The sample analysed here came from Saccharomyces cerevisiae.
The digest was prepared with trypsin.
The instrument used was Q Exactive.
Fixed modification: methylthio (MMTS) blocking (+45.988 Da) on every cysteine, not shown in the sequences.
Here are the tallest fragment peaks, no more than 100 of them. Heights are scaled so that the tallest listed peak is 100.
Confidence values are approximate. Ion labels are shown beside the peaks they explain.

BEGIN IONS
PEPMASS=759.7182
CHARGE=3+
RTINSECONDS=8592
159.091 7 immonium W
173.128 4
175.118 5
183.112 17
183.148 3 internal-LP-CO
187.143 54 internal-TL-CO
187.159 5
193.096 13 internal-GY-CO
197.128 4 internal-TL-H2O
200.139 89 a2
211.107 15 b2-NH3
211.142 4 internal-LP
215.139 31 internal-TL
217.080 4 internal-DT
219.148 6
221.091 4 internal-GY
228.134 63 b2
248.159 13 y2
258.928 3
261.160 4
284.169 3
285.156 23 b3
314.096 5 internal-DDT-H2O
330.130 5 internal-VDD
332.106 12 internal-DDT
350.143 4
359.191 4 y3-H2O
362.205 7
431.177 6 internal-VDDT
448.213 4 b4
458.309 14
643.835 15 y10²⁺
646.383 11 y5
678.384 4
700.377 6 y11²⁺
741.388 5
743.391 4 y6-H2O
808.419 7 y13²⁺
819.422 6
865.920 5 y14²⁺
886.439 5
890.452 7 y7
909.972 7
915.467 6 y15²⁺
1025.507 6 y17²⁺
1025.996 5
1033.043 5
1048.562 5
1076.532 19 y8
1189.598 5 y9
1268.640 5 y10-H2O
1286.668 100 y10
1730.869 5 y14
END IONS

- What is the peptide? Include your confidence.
  NLGYVDDTLPLWEDRLETK (99%)

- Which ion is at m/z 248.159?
  m/z 248.159 is assigned as y2, that is, the last 2 residues (TK), charge 1+.